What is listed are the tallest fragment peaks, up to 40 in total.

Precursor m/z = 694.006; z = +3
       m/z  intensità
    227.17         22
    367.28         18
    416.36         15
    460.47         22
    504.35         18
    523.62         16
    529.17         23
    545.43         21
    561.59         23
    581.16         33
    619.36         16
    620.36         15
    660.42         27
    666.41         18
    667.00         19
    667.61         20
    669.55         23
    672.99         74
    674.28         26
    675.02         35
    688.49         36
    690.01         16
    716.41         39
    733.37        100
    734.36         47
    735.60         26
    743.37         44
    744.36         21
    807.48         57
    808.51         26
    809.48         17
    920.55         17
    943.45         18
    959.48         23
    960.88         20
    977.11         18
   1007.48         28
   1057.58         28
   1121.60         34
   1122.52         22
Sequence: KTM(+15.99)EINPENSIM(+15.99)DELRK
Match probability: 0.99
PTMs: oxidation on M3 and oxidation on M12; Formula: C85H146N24O32S2; Theoretical neutral mass: 2078.9976 Da; Backbone bonds with an ion: 9 of 16; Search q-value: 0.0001; Order not shown by the fragments: K1-I5, P7-E8, L15-K17
Annotated peaks: 416.36 y3, 545.43 y4, 660.42 y5, 807.48 y6, 920.55 y7, 1007.48 y8, 504.35 y8^2+, 1121.60 y9, 561.59 y9^2+, 674.28 y11^2+, 619.36 b5, 733.37 b6, 367.28 b6^2+, 959.48 b8, 581.16 b10^2+, 716.41 b6-NH3, 734.36 b6 isotope, 808.51 y6 isotope, 1122.52 y9 isotope

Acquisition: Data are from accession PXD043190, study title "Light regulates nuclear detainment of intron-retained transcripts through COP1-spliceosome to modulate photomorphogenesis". Derived from Arabidopsis thaliana. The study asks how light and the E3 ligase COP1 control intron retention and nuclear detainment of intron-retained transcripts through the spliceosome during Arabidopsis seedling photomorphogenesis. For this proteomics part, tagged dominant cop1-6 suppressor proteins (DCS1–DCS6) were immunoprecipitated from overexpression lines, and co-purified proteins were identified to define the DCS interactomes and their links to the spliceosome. Experimental condition: genotype: DCS5 overexpression (YFP tag); treatment: immunoprecipitation bait DCS5 (YFP tag). enzyme=trypsin. The instrument in this experiment was Orbitrap Fusion; ions were fragmented by HCD. Low-resolution MS/MS; allow 0.5 m/z on fragment masses.